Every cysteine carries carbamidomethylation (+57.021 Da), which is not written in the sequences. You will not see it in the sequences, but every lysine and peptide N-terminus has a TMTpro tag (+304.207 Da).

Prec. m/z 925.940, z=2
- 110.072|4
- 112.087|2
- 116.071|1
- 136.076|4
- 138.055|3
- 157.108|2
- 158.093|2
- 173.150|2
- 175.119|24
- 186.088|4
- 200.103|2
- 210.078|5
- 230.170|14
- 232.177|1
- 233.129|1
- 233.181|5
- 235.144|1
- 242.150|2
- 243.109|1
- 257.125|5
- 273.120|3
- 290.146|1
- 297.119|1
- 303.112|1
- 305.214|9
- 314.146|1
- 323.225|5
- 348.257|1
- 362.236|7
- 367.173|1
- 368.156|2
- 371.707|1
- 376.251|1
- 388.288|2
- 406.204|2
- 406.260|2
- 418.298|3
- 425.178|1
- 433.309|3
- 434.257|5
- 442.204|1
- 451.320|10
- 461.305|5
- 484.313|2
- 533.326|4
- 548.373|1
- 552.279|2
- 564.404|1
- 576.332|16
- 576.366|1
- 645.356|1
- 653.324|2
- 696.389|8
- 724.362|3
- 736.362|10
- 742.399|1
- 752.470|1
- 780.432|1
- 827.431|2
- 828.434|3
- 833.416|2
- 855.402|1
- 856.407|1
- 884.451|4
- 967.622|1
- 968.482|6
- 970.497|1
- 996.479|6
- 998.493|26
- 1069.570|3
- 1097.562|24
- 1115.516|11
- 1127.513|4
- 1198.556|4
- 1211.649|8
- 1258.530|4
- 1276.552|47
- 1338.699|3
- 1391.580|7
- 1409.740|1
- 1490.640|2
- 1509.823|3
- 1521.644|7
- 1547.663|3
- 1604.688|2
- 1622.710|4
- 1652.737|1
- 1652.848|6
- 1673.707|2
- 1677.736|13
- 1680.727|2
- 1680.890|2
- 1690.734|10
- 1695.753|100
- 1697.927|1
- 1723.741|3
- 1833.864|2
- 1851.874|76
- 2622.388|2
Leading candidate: GVDCPYMATYVDR
ID confidence: confident
Other candidates: none
Modifications: only the fixed ones | Molecular formula: C74[13C]7H124N18[15N]2O25S2 | Cleavages seen: 11 of 12 | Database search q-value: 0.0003 | From protein: Amine oxidase (LOC103052671, A0A9F2NB53) | Organism: Python bivittatus | Order not fixed by the main ion series: Y10-V11
Assigned peaks: 112.087 immonium R-NH3, 136.076 immonium Y, 157.108 y1-H2O, 158.093 y1-NH3, 175.119 y1, 273.120 y2-NH3, 290.146 y2, 305.214 cleaved tag, 362.236 b1, 433.309 a2, 461.305 b2, 552.279 y4, 576.332 b3, 653.324 y5, 724.362 y6, 736.362 b4, 833.416 b5, 855.402 y7, 856.407 y7 isotope, 968.482 a6, 996.479 b6, 1115.516 y9, 1127.513 b7, 1198.556 b8, 1258.530 y10-NH3

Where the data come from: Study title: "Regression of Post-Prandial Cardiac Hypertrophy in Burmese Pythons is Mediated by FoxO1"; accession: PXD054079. The sample under study is from Python bivittatus. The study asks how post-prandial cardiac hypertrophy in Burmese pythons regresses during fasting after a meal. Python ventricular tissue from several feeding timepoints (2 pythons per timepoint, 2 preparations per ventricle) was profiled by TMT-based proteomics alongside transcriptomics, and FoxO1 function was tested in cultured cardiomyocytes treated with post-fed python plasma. Recorded for this sample: material: heart ventricle tissue; mixed: pooled feeding timepoints (TMT multiplex). Digestion of the proteins employed trypsin. Spectra were acquired on Q Exactive HF-X. Fragment peaks have been charge-reduced to 1+ wherever their charge could be determined.